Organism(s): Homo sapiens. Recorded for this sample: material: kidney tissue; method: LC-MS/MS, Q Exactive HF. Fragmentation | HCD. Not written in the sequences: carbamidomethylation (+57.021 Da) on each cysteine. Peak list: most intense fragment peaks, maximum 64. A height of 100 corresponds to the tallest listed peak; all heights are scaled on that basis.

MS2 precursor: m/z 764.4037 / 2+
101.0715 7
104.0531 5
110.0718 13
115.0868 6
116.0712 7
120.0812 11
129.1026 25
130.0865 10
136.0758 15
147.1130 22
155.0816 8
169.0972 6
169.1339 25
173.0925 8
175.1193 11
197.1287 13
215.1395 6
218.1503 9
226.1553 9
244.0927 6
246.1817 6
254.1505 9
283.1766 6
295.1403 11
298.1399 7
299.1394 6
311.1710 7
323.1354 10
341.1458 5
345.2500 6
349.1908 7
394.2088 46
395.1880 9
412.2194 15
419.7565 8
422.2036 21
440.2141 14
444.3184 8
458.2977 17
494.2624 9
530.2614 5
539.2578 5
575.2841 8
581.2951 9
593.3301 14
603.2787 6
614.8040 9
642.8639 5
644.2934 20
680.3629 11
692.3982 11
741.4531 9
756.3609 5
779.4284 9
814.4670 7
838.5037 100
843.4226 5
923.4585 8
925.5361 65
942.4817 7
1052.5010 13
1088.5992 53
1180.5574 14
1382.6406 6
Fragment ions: y1 at 147.1130; y2 at 246.1817; y3 at 345.2500; y4 at 444.3184; y7 at 741.4531; y8 at 838.5037; y8 2+ at 419.7565; y9 at 925.5361; y10 at 1088.5992; y12 2+ at 642.8639; b3 at 244.0927; b4 at 341.1458; b5 at 440.2141; b6 at 603.2787; y1-H2O at 129.1026; y1-NH3 at 130.0865; b4-H2O at 323.1354; b5-H2O at 422.2036; a5 at 412.2194; a6 at 575.2841; int GP at 155.0816; int PA at 169.0972; int PV-CO at 169.1339; int PV at 197.1287; int GPV at 254.1505; int PAE at 298.1399; int GGPV at 311.1710; int PPAEV at 494.2624; int PPAEVV at 593.3301; imm Y at 136.0758
Possible peptides:
- EGGPVYSPPAEVVVK - high
Explained intensity: 60%
Backbone bonds with an ion: 10 of 14
Protein: Mitochondrial proton/calcium exchanger protein (LETM1, O95202)
Location: 136-150
Organism: Homo sapiens
Measured neutral mass: 1526.793 Da
Order not shown by the fragments: E1-G3, P9-E11